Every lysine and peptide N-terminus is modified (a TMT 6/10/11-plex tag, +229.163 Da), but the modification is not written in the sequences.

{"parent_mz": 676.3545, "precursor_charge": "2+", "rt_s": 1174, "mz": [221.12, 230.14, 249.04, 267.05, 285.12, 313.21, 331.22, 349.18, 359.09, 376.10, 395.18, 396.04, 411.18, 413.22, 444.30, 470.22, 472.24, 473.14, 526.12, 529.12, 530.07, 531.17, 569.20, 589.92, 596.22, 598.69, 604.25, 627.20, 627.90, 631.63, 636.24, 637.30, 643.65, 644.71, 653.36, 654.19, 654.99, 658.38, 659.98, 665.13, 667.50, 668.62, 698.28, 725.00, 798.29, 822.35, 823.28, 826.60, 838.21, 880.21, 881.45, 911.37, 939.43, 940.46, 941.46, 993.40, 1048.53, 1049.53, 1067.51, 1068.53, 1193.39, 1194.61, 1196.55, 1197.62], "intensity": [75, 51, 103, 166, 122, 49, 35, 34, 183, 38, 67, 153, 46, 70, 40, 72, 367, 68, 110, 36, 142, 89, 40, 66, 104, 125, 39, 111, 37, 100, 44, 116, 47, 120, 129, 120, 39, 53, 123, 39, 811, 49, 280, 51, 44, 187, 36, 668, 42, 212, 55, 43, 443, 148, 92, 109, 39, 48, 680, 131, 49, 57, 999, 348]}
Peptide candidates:
#1 ELPEQLQEH (99%)
PTMs: only the fixed ones
Molecular formula: C56[13C]4H95N14[15N]O20
Backbone bonds with an ion: 8 of 8
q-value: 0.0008
Source protein: Scaffold attachment factor B1 (SAFB, Q15424)
Protein's organism: Homo sapiens
Precursor neutral mass: 1350.694 Da
Peptide ends: one end was not made by the enzyme
Peaks accounted for:
* 267.05 = y2-H2O
* 285.12 = y2
* 331.22 = a1
* 359.09 = b1
* 396.04 = y3-NH3
* 413.22 = y3
* 444.30 = a2
* 472.24 = b2
* 473.14 = b2 isotope
* 526.12 = y4
* 569.20 = b3
* 636.24 = y5-H2O
* 654.19 = y5
* 654.99 = y5 isotope
* 667.50 = prec-H2O 2+
* 698.28 = b4
* 880.21 = y7
* 939.43 = b6
* 940.46 = b6 isotope
* 993.40 = y8
* 1049.53 = b7-H2O
* 1067.51 = b7
* 1068.53 = b7 isotope
* 1196.55 = b8
* 1197.62 = b8 isotope

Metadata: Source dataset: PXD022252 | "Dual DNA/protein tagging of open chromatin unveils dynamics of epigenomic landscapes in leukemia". organism=Homo sapiens. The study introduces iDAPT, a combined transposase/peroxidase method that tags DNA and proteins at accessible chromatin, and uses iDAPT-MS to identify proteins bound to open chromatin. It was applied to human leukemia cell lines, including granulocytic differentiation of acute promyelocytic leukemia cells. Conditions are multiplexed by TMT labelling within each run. Sample details: material: nuclear lysate; extract: streptavidin enrichment of biotin-tagged chromatin proteins. Digest: trypsin. Mass spectrometer: LTQ Orbitrap. Fragmentation method: CID. Fragment masses are of low resolution, good to about 0.5 m/z.